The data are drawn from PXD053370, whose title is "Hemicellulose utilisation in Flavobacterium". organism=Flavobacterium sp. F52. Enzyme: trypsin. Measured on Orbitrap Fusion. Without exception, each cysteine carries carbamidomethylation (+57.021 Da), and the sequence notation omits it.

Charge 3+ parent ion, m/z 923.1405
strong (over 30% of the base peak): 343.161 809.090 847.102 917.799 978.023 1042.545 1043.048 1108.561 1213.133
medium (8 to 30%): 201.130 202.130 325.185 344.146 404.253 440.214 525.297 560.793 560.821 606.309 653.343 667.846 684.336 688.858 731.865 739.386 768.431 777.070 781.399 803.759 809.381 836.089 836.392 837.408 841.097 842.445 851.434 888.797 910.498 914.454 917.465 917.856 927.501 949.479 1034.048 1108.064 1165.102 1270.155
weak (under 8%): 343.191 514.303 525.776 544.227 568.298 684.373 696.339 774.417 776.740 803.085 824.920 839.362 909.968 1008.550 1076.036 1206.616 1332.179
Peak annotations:
y3: 404.253
y5: 606.309
y7: 836.392
y8: 949.479
y11: 1206.616
y12²⁺: 653.343
y13²⁺: 688.858
y16²⁺: 842.445
y18²⁺: 927.501
y19²⁺: 978.023
y20²⁺: 1042.545
y21²⁺: 1108.064
y23²⁺: 1213.133
y23³⁺: 809.090
y24²⁺: 1270.155
y24³⁺: 847.102
b3: 343.161
b4: 440.214
b6: 684.336
b14²⁺: 731.865
b15²⁺: 781.399
b16²⁺: 824.920
b18²⁺: 909.968
precursor-NH3³⁺: 917.465
int(INP): 325.185
y20²⁺ 13C: 1043.048
y21²⁺ 13C: 1108.561
Rank 1: DINPLMETGIHGIAVSGIITESDEKK
Est. probability: 99%
Molecular formula: C119H199N31O42S
Precursor error: -4.1 ppm
Matched intensity: 67%
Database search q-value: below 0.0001
Residues whose order the peaks leave open: D1-I2, G9-I10, H11-I13, G17-I18, T20-E21, S22-D23, E24-K26